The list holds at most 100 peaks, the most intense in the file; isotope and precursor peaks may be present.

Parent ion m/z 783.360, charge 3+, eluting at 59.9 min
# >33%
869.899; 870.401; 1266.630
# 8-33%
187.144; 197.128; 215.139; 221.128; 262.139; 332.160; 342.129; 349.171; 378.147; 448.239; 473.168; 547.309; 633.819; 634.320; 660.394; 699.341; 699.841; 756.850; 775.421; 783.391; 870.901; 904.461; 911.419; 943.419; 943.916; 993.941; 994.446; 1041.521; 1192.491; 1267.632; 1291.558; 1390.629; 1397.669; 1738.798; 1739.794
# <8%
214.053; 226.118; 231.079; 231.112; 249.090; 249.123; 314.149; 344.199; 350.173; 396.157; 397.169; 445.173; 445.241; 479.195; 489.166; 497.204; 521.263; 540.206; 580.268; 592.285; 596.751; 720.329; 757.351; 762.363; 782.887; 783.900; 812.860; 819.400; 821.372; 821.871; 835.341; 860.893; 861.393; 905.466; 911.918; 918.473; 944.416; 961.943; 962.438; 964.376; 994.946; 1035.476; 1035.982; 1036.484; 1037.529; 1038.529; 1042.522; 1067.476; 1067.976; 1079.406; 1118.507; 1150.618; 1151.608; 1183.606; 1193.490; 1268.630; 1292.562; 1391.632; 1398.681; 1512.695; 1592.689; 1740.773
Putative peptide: ITFTM[Oxidation]PEDMPQHEDIVVSDK (prob. 0.99)
Molecular formula: C101H158N24O36S2; Matched intensity: 81%; Source protein: Putative lipoprotein (PBR_0365, D8DY16); Protein positions: 187-206; Organism: Segatella baroniae; Measured neutral mass: 2347.058 Da; Stretches of unproven order: I1-T2, P10-Q11, D19-K20
Fragment assignments:
- a2, 187.14
- b2-H2O, 197.13
- b2, 215.14
- int(TF-CO), 221.13
- int(PQ), 226.12
- int(TM[Oxidation]-H2O), 231.08
- int(TF-H2O), 231.11
- int(TM[Oxidation]), 249.09
- int(TF), 249.12
- y2, 262.14
- int(TFT-H2O), 332.16
- int(PED), 342.13
- b3-H2O, 344.20
- y3, 349.17
- int(TFT), 350.17
- int(FTM[Oxidation]-H2O), 378.15
- int(FTM[Oxidation]), 396.16
- b4-H2O, 445.24
- y4, 448.24
- int(PEDM), 473.17
- int(M[Oxidation]PED), 489.17
- int(TFTM[Oxidation]), 497.20
- y9++, 521.26
- y5, 547.31
- b5-H2O, 592.29
- y11++, 633.82
- y11++ isotope, 634.32
- y6, 660.39
- y12++, 699.34
- y12++ isotope, 699.84
- int(PQHEDI), 720.33
- y13++, 756.85
- y13++ isotope, 757.35
- y7, 775.42
- y14-NH3++, 812.86
- y14++, 821.37
- y14++ isotope, 821.87
- y15-H2O++, 860.89
- y15-NH3++, 861.39
- y15++, 869.90
- y15++ isotope, 870.40
- y15++ 2nd isotope, 870.90
- y8, 904.46
- y8 isotope, 905.47
- y16-CH4SO++, 911.42
- y16-CH4SO++ isotope, 911.92
- y16++, 943.42
- y16++ isotope, 943.92
- y16++ 2nd isotope, 944.42
- y17-CH4SO++, 961.94
- y17-CH4SO++ isotope, 962.44
- y17++, 993.94
- y17++ isotope, 994.45
- y17++ 2nd isotope, 994.95
- y18-CH4SO++, 1035.48
- y18-CH4SO++ isotope, 1035.98
- y18-CH4SO++ 2nd isotope, 1036.48
- y9, 1041.52
- y9 isotope, 1042.52
- y18++, 1067.48
- y18++ isotope, 1067.98
- y11, 1266.63
- y11 isotope, 1267.63
- y11 2nd isotope, 1268.63
- y12, 1397.67
- y12 isotope, 1398.68
- y13, 1512.70
- y15, 1738.80
- y15 isotope, 1739.79

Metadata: The biological source of the sample is Segatella baroniae B14. Experimental condition: strain: B14; material: cells; medium: M2-B. Proteolysis was carried out with trypsin. Instrument: Q Exactive HF (fragmentation by HCD).